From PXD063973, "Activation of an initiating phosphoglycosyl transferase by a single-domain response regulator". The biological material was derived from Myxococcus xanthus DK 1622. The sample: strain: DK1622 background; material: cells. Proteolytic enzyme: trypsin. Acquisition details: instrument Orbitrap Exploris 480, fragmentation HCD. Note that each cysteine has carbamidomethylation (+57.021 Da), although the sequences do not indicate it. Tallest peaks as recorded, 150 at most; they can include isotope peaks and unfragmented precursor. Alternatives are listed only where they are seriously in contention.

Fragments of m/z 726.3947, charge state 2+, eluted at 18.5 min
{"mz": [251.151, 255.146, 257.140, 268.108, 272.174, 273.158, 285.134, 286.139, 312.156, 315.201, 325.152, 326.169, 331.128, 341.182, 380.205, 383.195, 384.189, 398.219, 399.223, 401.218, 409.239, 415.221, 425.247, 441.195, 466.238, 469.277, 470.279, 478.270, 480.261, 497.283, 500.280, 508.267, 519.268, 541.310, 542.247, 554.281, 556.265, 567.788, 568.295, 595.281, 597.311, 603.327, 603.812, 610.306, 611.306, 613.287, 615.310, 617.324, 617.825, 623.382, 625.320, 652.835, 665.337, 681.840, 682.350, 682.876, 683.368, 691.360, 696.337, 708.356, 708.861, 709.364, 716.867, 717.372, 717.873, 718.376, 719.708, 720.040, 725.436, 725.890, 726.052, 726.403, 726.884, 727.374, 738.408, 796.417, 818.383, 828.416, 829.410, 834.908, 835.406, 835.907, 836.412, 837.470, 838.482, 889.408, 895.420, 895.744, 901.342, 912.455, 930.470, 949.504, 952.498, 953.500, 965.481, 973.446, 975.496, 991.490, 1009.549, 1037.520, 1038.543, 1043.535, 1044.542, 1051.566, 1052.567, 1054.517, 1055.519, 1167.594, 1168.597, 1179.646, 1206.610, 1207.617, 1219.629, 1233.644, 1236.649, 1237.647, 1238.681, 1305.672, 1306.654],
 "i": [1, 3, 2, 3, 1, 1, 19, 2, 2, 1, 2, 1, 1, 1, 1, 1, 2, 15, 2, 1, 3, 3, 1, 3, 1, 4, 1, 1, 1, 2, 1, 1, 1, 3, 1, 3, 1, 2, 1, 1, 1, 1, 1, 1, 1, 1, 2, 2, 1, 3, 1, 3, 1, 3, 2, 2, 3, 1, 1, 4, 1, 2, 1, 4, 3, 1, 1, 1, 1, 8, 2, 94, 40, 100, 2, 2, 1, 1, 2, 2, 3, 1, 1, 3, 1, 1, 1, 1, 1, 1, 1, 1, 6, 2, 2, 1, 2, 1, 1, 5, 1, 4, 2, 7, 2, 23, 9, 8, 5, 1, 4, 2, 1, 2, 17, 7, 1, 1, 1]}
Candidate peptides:
1. SKGQVDVDTLYVK, 90%
Error: +5.6 ppm | Source protein: Large ribosomal subunit protein uL22 (rplV, Q1D770) | Residues: 62-74 | Residues whose order the peaks leave open: none
Annotation: b3-H2O (255.146) | b3 (273.158) | b4-NH3 (384.189) | b4 (401.218) | y3 (409.239) | b5 (500.280) | b11-NH3²⁺ (595.281) | b6-H2O (597.311) | b11²⁺ (603.812) | y11-NH3²⁺ (610.306) | b6 (615.310) | y5 (623.382) | y12²⁺ (682.876) | p-H2O²⁺ (717.372) | p-H2O²⁺+i (717.873) | p-H2O²⁺+2i (718.376) | y6 (738.408) | b8 (829.410) | y7 (837.470) | b9-H2O (912.455) | b9 (930.470) | y8 (952.498) | y8+i (953.500) | b10 (1043.535) | b10+i (1044.542) | y9 (1051.566) | y9+i (1052.567) | y10 (1179.646) | b11 (1206.610) | b11+i (1207.617) | y11-NH3 (1219.629) | y11 (1236.649) | y11+i (1237.647) | b12 (1305.672)